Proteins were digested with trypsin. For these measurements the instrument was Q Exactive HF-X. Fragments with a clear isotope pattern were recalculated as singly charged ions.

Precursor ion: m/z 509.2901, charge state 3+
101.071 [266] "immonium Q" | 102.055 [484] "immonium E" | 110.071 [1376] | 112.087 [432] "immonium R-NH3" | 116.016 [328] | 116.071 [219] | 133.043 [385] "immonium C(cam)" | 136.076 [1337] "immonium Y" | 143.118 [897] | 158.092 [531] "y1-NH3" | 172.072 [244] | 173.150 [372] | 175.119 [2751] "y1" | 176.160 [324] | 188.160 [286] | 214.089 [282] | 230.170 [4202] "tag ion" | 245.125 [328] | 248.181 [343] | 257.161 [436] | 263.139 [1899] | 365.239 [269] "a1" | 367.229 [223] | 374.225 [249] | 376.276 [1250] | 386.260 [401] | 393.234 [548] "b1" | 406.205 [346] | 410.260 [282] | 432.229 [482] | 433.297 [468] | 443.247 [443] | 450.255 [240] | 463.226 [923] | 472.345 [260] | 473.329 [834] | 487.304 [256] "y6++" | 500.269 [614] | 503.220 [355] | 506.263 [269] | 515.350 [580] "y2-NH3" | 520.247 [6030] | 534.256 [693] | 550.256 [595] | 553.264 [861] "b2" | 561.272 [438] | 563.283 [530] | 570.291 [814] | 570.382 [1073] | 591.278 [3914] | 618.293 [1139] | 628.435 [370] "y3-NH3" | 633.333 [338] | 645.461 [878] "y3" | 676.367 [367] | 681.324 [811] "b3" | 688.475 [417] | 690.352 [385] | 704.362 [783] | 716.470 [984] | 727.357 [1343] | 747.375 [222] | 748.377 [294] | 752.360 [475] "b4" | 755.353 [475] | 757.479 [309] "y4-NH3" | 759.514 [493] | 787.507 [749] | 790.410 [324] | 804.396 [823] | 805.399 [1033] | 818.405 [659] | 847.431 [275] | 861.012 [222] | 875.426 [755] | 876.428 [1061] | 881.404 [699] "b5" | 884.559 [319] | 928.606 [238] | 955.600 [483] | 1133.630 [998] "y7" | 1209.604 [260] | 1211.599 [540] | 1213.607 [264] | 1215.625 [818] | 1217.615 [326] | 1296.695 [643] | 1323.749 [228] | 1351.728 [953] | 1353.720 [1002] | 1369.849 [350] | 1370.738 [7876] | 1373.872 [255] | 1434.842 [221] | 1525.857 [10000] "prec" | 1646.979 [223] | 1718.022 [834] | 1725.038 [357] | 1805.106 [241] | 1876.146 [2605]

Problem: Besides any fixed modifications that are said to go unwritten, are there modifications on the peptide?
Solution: Yes, the following: a TMT 6/10/11-plex tag on the N-terminus, carbamidomethylation on C2 and a TMT 6/10/11-plex tag on K7.

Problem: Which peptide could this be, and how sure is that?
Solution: (tmt)-YC(cam)QAELK(tmt)R (99%)

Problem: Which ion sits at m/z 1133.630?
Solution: m/z 1133.630, ion y7, the last 7 residues (CQAELKR), charge 1+.